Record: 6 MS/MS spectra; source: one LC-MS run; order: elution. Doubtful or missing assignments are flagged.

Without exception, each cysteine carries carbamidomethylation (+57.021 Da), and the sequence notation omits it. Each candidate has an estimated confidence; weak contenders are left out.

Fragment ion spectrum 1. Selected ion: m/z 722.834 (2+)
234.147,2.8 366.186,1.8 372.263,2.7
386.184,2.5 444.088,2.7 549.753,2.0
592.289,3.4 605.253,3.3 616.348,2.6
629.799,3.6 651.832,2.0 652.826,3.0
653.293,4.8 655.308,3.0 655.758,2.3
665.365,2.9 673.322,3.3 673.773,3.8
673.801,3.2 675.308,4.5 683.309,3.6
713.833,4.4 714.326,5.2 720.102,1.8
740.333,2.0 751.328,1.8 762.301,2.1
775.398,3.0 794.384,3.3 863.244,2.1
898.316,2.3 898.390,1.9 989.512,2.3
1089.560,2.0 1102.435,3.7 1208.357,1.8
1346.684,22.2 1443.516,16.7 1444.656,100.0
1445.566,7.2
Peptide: KETTSGTST(+79.97)EPVK
Confidence in the match: 0.75
Also possible: KETTSGTS(+79.97)TEPVK - 0.10
The peaks do not settle the modification site.
Ions assigned under the best match:
653.293	y5
713.833	prec-H2O²⁺
714.326	prec-NH3²⁺
740.333	y6
898.390	y8
1089.560	y11-H3PO4
1102.435	b10
1444.656	prec

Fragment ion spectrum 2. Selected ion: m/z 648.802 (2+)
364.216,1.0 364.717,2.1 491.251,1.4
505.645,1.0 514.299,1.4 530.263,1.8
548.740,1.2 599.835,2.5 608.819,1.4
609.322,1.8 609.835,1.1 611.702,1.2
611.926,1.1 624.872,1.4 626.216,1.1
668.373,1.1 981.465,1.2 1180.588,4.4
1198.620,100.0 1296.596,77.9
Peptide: SISS(+79.97)DGRPLER
Confidence in the match: 0.45
Also possible: SIS(+79.97)SDGRPLER - 0.35; S(+79.97)ISSDGRPLER - 0.10
The peaks do not settle the modification site.
Ions assigned under the best match:
364.216	y6²⁺
514.299	y4
548.740	y9²⁺
1296.596	prec

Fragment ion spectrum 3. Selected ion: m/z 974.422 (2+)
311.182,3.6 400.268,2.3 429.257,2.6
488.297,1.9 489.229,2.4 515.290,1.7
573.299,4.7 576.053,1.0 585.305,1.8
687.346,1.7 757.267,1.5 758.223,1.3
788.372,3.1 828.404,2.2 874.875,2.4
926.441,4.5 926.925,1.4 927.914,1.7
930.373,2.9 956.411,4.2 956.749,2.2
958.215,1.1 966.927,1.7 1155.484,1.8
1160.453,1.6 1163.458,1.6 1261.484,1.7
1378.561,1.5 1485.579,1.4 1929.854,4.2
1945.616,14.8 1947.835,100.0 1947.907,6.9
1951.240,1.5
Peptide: ISQVSSGETEY(+79.97)NPTEAR
Confidence in the match: 0.90
Modified residues: phosphorylation on Y11
Ions assigned:
515.290	b5
573.299	y5
687.346	y6
788.372	b8
930.373	y7
1160.453	y9
1261.484	b11
1947.835	prec

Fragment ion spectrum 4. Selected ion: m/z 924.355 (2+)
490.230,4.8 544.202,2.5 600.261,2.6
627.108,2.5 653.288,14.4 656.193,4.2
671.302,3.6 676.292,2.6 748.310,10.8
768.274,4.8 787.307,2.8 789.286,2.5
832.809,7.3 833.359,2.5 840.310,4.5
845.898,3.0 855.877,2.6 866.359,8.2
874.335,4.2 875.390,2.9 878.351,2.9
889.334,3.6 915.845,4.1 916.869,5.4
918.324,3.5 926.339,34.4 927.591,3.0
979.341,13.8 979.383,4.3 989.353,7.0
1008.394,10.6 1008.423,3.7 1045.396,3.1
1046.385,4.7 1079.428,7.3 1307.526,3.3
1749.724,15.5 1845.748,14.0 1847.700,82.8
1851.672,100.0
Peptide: ASSS(+79.97)QDLAMEEEEEGR
Confidence in the match: 0.40
Also possible: ASS(+79.97)SQDLAMEEEEEGR - 0.25; AS(+79.97)SSQDLAMEEEEEGR - 0.25
The peaks do not settle the modification site.
Ions assigned under the best match:
490.230	y4
656.193	b6
671.302	b7-H3PO4
748.310	y6
840.310	b8
915.845	prec-NH3²⁺
1008.394	y8
1079.428	y9
1307.526	y11
1847.700	prec

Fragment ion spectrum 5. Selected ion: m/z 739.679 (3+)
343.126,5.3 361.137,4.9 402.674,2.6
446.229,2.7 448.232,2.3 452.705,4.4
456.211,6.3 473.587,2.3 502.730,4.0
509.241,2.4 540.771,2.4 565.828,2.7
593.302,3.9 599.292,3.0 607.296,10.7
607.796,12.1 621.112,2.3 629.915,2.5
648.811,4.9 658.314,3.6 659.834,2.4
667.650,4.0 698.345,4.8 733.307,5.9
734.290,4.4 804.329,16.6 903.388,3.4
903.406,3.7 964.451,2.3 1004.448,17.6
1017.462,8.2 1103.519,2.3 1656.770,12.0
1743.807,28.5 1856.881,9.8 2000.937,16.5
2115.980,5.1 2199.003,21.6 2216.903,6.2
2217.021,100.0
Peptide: TDGSISGDRQPVTVADY(+79.97)ISR
Confidence in the match: 0.99
Modified residues: phosphorylation on Y17
Ions assigned:
343.126	b4-H2O
361.137	b4
402.674	y6²⁺
456.211	b5-H2O
502.730	y8²⁺
509.241	b10²⁺
607.296	b12²⁺
607.796	b12²⁺+i
648.811	b13-H2O²⁺
698.345	b14-H2O²⁺
733.307	b8
804.329	y6
903.388	y7
1004.448	y8
1017.462	b10
1103.519	y9
1656.770	y14
1743.807	y15
1856.881	y16
2000.937	y18
2115.980	y19
2217.021	prec

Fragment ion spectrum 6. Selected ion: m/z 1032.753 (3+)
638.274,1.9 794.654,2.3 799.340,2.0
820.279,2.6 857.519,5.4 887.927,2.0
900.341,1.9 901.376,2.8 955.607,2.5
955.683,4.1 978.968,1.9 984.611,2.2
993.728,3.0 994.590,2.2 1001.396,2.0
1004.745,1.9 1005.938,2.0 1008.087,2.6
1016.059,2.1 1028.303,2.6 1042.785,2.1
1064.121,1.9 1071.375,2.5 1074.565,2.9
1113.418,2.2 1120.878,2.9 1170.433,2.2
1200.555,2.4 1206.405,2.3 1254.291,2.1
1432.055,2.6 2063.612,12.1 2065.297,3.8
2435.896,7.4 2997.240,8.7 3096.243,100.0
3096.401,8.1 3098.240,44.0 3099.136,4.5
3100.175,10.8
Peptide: NVRS(+79.97)DISDQEEDEES(+79.97)EGCPVSINLSK
Confidence in the match: 0.30
Also possible: NVRSDIS(+79.97)DQEEDEES(+79.97)EGCPVSINLSK - 0.25; NVRS(+79.97)DIS(+79.97)DQEEDEESEGCPVSINLSK - 0.05
The peaks do not settle the modification site.
Ions assigned under the best match:
857.519	y8
1001.396	y17²⁺
1071.375	b18-H3PO4²⁺
1074.565	y10
1432.055	b24²⁺
2435.896	b20
3096.243	prec

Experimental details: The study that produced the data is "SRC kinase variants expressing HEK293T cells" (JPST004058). The biological source of the sample is Homo sapiens. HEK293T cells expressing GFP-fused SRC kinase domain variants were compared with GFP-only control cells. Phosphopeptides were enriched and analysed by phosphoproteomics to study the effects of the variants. Conditions of this sample: strain: HEK293T; material: cell lysate; extract: TiO2 phosphopeptide enrichment. The sample was digested using trypsin.